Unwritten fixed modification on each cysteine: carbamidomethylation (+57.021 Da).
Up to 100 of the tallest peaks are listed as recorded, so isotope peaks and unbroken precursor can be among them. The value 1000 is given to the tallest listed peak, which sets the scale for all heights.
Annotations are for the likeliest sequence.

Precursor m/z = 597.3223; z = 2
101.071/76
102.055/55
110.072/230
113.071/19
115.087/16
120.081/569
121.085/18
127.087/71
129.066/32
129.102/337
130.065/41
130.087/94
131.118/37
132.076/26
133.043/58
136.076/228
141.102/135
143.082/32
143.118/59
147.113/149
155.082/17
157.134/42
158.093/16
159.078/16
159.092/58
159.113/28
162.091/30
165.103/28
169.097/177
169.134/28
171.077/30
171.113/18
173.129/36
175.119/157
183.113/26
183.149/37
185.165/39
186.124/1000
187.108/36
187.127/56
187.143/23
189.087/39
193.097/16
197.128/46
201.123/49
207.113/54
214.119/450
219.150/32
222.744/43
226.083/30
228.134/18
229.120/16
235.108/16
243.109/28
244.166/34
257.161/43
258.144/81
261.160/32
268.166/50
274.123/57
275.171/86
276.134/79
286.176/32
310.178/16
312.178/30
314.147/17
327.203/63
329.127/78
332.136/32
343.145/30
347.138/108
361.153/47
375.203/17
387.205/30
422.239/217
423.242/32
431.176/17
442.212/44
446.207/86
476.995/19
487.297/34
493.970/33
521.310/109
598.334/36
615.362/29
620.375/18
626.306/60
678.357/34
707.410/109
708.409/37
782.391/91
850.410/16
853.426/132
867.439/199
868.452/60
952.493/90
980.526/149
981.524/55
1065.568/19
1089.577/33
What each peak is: 147.113 -> y1 | 275.171 -> y2 | 422.239 -> y3 | 521.310 -> y4 | 620.375 -> y5 | 707.410 -> y6 | 867.439 -> y7 | 980.526 -> y8 | 214.119 -> b2 | 327.203 -> b3 | 129.102 -> y1-18 | 130.087 -> y1-17 | 257.161 -> y2-18 | 258.144 -> y2-17 | 850.410 -> y7-17 | 310.178 -> b3-17 | 186.124 -> a2 | 159.113 -> internal SV-28 | 169.097 -> internal SV-18 | 187.108 -> internal SV | 268.166 -> internal SVV-18 | 274.123 -> internal IC | 276.134 -> internal FQ | 286.176 -> internal SVV | 329.127 -> internal CSV-18 | 343.145 -> internal ICS-18 | 347.138 -> internal CSV | 361.153 -> internal ICS | 375.203 -> internal VFQ | 446.207 -> internal CSVV | 101.071 -> immonium Q | 120.081 -> immonium F | 133.043 -> immonium C(cam) | 121.085 -> immonium F 13C | 187.127 -> a2 13C | 423.242 -> y3 13C | 708.409 -> y6 13C | 981.524 -> y8 13C
Possible identities: {"NVICSVVFQK": 0.99}
Modifications: only the fixed ones; Molecular formula: C53H88N14O15S; Theoretical neutral mass: 1192.6274 Da; Precursor mass error: +2.2 ppm; Share of listed intensity explained: 63%; Cleavages seen: 8 of 9; Protein match: Cytochrome P450 2C8 (CYP2C8, P10632); Location: 176-185; Protein's organism: Homo sapiens; Observed mass: 1192.630 Da

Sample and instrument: This one is from Homo sapiens. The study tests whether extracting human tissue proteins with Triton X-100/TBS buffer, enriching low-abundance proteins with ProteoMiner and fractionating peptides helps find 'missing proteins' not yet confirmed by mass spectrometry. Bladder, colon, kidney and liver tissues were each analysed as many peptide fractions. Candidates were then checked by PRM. Recorded for this sample: material: liver tissue; method: LC-MS/MS, Q Exactive HF. Fragmentation by HCD.